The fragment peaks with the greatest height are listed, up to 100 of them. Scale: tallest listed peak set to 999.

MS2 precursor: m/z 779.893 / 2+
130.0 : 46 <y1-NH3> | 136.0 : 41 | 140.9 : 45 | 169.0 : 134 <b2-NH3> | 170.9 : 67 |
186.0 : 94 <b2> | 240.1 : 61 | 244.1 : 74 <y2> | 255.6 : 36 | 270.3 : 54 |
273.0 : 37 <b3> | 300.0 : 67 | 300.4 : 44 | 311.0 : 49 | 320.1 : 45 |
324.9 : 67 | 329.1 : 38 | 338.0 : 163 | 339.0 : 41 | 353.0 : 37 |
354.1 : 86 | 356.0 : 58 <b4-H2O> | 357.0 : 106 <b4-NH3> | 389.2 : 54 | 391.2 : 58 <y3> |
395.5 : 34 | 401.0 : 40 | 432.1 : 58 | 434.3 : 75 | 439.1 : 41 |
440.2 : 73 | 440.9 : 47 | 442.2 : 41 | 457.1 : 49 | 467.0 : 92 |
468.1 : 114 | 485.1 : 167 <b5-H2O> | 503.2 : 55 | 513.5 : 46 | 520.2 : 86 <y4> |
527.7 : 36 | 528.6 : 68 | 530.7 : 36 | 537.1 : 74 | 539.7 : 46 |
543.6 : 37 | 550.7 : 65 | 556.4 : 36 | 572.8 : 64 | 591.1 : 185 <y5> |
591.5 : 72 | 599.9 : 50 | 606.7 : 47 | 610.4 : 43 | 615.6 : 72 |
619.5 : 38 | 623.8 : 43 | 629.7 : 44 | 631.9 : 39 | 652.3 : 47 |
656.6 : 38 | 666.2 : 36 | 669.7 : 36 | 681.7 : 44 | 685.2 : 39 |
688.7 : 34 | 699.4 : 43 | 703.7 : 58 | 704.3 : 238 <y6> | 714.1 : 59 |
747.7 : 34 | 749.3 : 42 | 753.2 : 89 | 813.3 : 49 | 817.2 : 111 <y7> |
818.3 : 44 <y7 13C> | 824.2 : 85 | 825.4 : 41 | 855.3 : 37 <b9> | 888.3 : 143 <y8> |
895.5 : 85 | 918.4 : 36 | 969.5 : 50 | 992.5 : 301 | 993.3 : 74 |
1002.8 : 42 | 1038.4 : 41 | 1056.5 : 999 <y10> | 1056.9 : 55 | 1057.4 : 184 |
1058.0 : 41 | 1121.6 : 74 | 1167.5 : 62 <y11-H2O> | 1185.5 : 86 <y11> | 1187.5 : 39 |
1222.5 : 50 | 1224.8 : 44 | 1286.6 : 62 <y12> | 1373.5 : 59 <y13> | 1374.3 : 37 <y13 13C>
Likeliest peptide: ANSTEPAAILAEM[Oxidation]PK (secure, 99%)
Molecular formula: C66H111N17O24S
Monoisotopic mass: 1557.7709 Da
Bonds covered: 11 of 14
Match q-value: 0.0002
Organism: Cupriavidus necator
Observed mass: 1557.771 Da
Residues the ladder does not order: A1-N2, P6-A7, P14-K15

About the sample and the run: The analysed material came from Cupriavidus necator H16. Sample conditions: strain: H16 (ATCC 17699); material: cell pellet; medium: defined minimal medium DSM 55 modified. Proteins were cut into peptides with trypsin. Recorded on Orbitrap Fusion Lumos. Fragment tolerance: 0.5 m/z.